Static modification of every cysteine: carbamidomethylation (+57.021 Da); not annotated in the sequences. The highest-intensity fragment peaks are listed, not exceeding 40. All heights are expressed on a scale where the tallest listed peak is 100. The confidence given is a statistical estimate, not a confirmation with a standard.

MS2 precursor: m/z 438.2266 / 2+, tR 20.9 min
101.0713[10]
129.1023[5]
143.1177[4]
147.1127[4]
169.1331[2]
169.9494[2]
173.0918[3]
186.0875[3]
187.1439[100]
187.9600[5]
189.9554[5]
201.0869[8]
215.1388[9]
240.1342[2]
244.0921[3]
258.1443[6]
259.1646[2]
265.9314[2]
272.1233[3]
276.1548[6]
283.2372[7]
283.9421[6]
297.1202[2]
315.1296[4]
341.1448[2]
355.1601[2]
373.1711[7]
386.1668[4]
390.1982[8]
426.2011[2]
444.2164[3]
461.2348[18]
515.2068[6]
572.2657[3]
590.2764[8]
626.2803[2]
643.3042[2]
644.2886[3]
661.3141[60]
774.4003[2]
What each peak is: 147.1127 [y1] | 276.1548 [y2] | 390.1982 [y3] | 461.2348 [y4] | 590.2764 [y5] | 661.3141 [y6] | 774.4003 [y7] | 215.1388 [b2] | 129.1023 [y1-H2O] | 258.1443 [y2-H2O] | 373.1711 [y3-NH3] | 572.2657 [y5-H2O] | 643.3042 [y6-H2O] | 644.2886 [y6-NH3] | 187.1439 [a2] | 173.0918 [int(AE-CO)] | 186.0875 [int(AN)] | 201.0869 [int(AE)] | 244.0921 [int(NE)] | 272.1233 [int(AEA)] | 297.1202 [int(EAN-H2O)] | 315.1296 [int(EAN)] | 386.1668 [int(AEAN)]
Peptide: TIAEANEK, high
Chemical formula: C36H62N10O15 | Calculated monoisotopic mass: 874.4396 Da | Precursor error: -1.1 ppm | Matched intensity: 81% | Bonds covered: 7 of 7 | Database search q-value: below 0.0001 | Residues the ladder does not order: none

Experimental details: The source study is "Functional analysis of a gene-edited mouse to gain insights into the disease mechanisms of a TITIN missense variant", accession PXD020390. The sample comes from Mus musculus. Conditions of this sample: material: heart. Proteins were subjected to digestion with trypsin. MS/MS acquired on Q Exactive.